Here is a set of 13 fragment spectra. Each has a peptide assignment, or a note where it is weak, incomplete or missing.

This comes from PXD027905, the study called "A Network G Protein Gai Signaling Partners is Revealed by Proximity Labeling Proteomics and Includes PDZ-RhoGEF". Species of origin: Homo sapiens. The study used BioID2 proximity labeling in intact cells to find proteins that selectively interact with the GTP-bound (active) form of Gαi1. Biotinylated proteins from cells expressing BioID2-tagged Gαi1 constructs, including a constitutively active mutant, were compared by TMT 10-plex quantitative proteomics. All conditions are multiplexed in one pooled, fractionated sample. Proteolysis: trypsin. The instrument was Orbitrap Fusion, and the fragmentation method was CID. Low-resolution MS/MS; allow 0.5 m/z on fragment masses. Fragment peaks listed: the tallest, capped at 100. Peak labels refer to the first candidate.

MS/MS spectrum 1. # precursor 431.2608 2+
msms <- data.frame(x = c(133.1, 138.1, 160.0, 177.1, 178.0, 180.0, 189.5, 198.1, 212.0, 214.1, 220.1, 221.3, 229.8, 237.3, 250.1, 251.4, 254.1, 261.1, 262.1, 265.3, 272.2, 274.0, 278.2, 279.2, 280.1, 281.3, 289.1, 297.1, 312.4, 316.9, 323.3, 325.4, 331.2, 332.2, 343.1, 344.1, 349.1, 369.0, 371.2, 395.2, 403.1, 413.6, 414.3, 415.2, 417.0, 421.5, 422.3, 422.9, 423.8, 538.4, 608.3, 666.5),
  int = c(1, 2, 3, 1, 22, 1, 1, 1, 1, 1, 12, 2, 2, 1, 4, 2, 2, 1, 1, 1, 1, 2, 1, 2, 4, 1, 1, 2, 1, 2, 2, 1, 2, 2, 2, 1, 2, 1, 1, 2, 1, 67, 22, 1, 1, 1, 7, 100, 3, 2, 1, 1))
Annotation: no assignments
Best hit: unidentified

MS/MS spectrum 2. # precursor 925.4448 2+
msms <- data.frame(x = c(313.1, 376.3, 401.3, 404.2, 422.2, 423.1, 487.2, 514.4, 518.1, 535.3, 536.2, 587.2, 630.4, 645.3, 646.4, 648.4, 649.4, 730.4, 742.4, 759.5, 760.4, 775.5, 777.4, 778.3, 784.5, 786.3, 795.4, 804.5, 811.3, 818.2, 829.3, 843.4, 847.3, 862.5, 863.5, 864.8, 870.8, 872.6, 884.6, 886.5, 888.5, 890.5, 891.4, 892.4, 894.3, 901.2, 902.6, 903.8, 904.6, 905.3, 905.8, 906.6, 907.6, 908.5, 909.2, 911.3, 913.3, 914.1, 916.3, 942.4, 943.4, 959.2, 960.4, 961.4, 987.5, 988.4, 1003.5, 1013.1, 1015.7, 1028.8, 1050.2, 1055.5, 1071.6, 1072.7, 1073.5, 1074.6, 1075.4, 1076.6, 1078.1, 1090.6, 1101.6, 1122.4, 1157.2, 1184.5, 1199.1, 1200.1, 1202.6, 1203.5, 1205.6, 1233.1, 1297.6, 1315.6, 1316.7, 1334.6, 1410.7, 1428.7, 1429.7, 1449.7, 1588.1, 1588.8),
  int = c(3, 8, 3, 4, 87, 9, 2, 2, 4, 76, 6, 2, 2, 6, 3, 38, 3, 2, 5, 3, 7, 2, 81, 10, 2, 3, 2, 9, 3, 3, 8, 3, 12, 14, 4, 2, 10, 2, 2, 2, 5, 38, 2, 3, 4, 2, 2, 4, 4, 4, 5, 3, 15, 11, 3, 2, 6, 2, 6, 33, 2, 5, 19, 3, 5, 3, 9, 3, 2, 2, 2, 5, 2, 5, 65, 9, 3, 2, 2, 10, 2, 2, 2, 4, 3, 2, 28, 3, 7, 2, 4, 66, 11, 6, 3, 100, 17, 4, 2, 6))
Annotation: no assignments
Best hit: unassigned

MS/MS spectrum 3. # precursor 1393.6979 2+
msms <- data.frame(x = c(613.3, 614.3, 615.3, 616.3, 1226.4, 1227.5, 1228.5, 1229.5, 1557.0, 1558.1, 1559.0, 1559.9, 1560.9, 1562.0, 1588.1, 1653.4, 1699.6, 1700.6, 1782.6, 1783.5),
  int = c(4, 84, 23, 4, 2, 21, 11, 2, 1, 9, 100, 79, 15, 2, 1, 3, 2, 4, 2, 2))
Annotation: no assignments
Best hit: not identified

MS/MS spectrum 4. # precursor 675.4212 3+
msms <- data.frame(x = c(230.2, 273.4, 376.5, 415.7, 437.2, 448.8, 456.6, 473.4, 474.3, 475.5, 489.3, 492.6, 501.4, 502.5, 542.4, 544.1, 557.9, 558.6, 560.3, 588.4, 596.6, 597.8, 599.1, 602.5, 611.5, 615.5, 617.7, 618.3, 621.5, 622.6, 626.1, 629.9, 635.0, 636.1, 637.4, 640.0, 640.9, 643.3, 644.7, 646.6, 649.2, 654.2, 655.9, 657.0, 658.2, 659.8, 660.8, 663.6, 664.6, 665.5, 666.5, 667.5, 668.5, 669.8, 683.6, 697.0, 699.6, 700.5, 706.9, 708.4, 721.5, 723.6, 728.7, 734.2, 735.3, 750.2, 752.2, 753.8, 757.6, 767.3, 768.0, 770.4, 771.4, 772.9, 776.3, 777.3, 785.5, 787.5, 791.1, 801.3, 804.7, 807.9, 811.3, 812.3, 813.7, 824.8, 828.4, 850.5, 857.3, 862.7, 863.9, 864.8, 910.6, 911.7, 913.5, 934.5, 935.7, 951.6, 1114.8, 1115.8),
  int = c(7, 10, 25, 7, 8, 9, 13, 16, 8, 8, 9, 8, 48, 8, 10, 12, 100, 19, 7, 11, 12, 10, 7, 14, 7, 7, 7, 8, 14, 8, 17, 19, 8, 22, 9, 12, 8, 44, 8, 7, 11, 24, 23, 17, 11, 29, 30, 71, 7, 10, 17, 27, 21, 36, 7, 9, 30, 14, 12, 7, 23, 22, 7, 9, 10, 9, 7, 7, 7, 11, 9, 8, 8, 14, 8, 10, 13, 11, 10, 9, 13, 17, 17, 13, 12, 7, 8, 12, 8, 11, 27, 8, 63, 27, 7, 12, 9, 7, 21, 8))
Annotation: no assignments
Best hit: unassigned

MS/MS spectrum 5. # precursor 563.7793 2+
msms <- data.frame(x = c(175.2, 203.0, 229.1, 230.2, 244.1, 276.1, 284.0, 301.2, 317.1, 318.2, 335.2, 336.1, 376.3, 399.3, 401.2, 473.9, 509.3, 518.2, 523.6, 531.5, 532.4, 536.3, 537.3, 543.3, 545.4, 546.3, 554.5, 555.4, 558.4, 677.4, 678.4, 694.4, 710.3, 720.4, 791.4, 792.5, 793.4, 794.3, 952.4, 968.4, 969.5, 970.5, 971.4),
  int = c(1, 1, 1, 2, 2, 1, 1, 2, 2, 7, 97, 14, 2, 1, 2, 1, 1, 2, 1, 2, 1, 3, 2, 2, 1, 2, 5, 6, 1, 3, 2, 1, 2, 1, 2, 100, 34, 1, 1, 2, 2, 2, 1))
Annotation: y2-H2O = 317.1; y2-NH3 = 318.2; y2 = 335.2; b2 = 401.2; a3 = 536.3; b4 = 677.4; b5 = 792.5; b5 isotope = 793.4
Best hit: [TMT6plex]-GNYLDC[Carbamidomethyl]R
Match confidence: possible, 45%
Runners-up: nothing close

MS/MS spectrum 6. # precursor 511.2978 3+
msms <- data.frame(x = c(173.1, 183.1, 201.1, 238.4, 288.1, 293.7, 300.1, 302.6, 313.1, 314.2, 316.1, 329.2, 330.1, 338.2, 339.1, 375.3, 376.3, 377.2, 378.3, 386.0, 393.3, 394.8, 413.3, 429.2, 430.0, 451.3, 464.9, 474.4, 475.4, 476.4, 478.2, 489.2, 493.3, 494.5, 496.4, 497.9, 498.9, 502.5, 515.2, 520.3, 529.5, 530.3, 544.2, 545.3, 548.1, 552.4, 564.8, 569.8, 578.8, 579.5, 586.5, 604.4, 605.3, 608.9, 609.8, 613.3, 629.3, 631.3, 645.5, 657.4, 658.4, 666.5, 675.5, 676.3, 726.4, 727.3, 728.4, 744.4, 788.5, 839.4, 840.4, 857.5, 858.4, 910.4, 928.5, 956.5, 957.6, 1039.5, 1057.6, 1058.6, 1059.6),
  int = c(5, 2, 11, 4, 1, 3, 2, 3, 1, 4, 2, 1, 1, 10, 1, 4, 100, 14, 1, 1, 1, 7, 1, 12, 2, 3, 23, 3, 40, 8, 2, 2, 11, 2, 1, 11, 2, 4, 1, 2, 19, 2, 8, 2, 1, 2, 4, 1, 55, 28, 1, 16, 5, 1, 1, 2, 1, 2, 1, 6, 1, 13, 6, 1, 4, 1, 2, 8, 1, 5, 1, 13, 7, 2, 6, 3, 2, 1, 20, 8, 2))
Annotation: no assignments
Best hit: not identified

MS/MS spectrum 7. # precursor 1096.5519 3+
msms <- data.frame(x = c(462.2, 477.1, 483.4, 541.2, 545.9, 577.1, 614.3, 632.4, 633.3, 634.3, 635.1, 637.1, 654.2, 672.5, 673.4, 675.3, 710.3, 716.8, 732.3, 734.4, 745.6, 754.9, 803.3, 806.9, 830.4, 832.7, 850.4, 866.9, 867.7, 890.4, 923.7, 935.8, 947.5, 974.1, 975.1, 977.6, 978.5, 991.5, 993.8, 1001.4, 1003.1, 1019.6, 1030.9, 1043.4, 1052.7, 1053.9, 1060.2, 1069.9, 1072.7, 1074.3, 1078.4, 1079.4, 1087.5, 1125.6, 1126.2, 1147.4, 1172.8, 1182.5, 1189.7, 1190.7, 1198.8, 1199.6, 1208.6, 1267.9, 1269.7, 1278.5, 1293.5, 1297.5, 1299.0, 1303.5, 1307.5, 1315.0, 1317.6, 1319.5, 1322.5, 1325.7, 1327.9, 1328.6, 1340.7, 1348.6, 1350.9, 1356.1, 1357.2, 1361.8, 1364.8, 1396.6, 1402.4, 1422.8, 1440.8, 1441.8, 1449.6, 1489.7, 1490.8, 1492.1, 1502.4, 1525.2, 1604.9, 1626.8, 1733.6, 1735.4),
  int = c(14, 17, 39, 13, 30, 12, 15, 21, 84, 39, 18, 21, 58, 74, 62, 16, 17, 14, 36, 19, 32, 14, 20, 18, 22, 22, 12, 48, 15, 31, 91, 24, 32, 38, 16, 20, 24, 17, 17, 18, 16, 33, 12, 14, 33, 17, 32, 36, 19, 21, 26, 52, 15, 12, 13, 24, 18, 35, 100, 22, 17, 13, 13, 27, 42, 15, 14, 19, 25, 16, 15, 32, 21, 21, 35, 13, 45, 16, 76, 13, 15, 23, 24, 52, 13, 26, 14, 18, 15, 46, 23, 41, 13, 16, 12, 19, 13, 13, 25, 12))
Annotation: no assignments
Best hit: no reliable match

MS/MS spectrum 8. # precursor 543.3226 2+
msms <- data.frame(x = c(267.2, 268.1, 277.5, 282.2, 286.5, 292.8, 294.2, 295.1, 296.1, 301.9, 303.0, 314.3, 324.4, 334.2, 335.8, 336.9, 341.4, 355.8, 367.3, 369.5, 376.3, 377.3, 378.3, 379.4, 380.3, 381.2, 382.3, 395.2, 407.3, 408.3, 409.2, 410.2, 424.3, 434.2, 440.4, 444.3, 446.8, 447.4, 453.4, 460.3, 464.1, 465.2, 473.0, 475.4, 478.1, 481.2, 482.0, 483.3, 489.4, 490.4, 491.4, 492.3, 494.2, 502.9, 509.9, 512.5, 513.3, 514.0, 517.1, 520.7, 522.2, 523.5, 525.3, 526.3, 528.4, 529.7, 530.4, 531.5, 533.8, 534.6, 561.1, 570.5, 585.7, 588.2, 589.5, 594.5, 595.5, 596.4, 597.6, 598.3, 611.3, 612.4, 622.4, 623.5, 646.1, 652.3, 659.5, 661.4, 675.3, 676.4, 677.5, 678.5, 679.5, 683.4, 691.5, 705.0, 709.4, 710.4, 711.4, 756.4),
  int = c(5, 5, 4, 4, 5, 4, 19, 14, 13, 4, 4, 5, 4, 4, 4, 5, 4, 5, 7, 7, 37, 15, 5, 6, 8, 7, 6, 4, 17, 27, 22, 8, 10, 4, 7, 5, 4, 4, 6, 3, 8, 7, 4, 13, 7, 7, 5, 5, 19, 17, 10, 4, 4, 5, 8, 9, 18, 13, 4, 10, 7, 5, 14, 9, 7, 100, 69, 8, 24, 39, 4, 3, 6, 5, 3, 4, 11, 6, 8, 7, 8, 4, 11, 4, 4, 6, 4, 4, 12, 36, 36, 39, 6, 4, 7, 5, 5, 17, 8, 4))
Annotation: no assignments
Best hit: unidentified

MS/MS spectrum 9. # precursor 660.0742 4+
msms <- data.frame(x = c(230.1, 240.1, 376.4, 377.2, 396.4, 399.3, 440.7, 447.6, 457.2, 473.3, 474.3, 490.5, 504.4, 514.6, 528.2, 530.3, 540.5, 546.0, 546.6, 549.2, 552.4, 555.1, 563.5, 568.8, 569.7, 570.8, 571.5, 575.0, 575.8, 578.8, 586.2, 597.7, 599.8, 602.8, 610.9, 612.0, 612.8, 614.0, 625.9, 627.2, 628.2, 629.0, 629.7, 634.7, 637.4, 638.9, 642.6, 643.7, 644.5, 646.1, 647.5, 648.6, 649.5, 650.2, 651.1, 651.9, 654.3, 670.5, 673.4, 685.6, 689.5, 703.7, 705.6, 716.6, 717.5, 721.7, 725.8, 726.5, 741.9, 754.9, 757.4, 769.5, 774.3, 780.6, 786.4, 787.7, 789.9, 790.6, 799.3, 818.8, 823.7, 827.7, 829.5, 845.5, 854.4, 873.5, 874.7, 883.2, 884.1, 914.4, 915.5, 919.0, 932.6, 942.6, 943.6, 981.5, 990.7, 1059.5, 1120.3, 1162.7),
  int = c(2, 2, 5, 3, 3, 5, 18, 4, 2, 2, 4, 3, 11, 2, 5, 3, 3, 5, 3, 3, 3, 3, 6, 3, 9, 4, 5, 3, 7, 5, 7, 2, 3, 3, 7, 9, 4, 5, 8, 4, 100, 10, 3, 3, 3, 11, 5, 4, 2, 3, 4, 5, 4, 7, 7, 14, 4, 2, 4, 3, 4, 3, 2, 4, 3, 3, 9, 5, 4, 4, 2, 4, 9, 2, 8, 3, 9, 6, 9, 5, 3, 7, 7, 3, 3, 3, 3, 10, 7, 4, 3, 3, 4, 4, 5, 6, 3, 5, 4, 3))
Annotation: y3 = 399.3; b4++ = 504.4; y4 = 528.2; b6++ = 625.9; b8++ = 725.8; y6 = 774.3; b9++ = 789.9; y7 = 873.5; b11++ = 883.2; y9 = 1059.5
Best hit: [TMT6plex]-LC[Carbamidomethyl]FK[TMT6plex]ENAEQGEVDMESHR
Match confidence: probable, 85%
Runners-up: nothing close

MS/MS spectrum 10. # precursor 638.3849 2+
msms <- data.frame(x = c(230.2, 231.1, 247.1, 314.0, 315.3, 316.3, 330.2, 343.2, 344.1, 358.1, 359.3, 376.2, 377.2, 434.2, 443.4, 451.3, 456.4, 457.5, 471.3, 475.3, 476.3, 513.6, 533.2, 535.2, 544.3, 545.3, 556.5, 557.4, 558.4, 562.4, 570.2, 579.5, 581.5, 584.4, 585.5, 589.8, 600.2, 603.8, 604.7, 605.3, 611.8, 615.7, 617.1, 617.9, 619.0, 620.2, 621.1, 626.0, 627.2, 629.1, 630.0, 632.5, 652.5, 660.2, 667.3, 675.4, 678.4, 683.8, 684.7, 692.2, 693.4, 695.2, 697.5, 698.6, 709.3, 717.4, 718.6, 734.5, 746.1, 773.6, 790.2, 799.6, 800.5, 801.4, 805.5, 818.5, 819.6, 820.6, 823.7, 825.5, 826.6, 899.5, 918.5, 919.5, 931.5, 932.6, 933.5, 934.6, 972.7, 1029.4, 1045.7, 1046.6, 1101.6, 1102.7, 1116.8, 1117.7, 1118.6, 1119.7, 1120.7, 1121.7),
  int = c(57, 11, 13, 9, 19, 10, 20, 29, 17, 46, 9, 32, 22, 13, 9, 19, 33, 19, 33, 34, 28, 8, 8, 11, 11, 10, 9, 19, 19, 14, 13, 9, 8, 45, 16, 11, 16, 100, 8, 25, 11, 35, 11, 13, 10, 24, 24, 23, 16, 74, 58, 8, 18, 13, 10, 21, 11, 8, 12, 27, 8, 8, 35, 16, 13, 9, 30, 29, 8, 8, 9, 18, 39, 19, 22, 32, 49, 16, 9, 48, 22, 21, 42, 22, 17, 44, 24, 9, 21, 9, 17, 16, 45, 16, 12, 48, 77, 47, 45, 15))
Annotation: a1 = 330.2; b1 = 358.1; b1 isotope = 359.3; y3-NH3 = 434.2; a2 = 443.4; b2 = 471.3; b3 = 584.4; b3 isotope = 585.5; precursor-H2O++ = 629.1; y5 = 692.2; y5 isotope = 693.4; b4 = 697.5; b4 isotope = 698.6; y6 = 805.5; b5 = 825.5; b5 isotope = 826.6; y7 = 918.5; y7 isotope = 919.5; b6 = 972.7; b7 = 1101.6; b7 isotope = 1102.7
Best hit: [TMT6plex]-QLLLQFER
Match confidence: probable, 90%
Runners-up: nothing close

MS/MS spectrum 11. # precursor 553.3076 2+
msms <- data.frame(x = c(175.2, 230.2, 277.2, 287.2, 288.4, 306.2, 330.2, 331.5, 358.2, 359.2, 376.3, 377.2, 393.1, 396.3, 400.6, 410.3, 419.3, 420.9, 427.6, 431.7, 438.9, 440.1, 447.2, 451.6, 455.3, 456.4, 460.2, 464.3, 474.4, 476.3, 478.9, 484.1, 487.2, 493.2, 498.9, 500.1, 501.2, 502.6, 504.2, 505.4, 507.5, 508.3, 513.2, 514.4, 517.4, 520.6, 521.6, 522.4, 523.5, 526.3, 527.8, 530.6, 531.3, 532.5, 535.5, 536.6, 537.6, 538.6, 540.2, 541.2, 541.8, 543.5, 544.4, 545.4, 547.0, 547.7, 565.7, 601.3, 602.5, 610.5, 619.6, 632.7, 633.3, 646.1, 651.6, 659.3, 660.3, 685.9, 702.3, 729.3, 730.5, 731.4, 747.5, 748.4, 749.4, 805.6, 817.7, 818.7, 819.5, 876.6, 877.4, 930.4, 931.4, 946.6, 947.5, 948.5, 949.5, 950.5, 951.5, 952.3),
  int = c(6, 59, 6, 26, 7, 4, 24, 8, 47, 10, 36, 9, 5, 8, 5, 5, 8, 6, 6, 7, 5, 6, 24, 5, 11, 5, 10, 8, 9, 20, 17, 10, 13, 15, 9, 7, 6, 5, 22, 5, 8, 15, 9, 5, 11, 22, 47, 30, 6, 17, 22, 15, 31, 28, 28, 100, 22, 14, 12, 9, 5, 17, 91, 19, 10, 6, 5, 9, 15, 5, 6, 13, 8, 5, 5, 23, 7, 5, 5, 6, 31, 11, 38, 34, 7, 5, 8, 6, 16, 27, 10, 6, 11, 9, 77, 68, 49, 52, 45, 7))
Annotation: no assignments
Best hit: not identified

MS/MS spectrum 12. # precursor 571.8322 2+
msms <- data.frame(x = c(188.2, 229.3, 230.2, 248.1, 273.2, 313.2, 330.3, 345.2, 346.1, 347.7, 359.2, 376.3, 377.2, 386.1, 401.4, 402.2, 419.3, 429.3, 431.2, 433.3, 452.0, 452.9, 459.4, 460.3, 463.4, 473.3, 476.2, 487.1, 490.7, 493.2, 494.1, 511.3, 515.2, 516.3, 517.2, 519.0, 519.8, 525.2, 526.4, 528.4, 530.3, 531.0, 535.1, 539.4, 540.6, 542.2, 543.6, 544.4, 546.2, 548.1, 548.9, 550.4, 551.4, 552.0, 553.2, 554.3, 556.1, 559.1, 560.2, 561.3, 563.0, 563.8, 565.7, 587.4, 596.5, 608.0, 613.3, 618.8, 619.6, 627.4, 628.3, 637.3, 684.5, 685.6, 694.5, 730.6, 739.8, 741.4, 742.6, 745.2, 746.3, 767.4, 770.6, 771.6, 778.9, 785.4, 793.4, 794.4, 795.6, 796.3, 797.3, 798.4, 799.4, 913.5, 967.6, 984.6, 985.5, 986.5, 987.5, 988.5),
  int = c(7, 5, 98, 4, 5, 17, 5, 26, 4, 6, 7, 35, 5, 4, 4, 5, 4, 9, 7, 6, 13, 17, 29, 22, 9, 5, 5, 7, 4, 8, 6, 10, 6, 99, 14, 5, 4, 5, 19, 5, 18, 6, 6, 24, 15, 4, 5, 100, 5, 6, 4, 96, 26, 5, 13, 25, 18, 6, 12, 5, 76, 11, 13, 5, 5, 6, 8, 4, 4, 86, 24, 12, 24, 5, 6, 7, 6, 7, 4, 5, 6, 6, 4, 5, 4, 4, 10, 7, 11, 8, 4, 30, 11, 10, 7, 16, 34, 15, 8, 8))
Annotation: b1 = 345.2; y1-NH3 = 359.2; y1 = 376.3; y1 isotope = 377.2; b2 = 402.2; a3 = 431.2; y2 = 433.3; y3 = 530.3; b4 = 556.1; precursor-H2O++ = 563.0; y4 = 587.4; b5 = 613.3; y5 = 684.5; y5 isotope = 685.6; y6 = 741.4; y6 isotope = 742.6; b7 = 767.4; y7 = 798.4; y7 isotope = 799.4
Best hit: [TMT6plex]-DGGPGPGK[TMT6plex]
Match confidence: probable, 95%
Runners-up: nothing close

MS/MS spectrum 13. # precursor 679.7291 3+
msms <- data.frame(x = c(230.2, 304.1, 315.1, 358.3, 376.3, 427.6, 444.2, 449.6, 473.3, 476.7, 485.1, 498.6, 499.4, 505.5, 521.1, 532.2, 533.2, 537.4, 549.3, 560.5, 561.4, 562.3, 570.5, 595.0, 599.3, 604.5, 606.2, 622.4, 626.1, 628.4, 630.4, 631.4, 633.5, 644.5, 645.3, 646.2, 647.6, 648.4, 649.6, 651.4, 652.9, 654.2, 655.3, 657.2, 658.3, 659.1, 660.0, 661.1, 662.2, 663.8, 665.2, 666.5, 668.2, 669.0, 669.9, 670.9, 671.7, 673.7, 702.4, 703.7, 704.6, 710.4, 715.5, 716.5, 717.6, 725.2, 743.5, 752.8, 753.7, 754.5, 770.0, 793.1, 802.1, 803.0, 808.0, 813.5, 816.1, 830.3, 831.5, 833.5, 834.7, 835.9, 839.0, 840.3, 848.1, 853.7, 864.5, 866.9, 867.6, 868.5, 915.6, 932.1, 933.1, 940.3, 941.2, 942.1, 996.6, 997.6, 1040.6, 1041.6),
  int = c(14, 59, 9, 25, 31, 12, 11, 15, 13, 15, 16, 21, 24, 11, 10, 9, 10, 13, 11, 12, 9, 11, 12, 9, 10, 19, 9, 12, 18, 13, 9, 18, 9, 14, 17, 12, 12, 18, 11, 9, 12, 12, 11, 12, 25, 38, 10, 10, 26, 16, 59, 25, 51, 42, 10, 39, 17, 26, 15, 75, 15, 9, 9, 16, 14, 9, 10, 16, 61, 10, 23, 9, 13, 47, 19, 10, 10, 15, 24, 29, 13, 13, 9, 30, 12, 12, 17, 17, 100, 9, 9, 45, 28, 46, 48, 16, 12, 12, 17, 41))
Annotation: no assignments
Best hit: no confident match